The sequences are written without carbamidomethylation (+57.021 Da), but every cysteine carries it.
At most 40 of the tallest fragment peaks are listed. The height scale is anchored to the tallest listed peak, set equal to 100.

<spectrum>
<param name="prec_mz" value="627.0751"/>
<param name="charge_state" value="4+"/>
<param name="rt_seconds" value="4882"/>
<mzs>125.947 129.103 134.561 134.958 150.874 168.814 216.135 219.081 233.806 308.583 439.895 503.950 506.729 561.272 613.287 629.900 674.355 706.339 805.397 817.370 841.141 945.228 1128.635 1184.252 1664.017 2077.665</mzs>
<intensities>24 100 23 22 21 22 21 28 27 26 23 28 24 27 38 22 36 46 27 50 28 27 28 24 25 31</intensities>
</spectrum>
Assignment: DMSKVIMGKNVNQLLQASKSEQG (tentative, 60%)
Neutral mass: 2504.271 Da
Interpreted peaks: 219.08 [a2], 439.90 [b12 3+], 561.27 [b5], 674.36 [b6], 706.34 [y7], 805.40 [b7], 817.37 [y8-NH3]

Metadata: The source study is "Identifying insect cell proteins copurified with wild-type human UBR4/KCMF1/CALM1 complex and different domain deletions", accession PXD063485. Origin (species): Trichoplusia ni. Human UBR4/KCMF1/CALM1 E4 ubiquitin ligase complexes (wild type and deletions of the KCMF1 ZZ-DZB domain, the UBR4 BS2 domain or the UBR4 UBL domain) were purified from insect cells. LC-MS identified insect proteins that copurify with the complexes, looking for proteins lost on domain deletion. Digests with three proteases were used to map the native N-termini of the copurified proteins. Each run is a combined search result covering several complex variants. Protease used: Asp-N. Mass spectrometer: Orbitrap Exploris 480. Fragmentation method: HCD.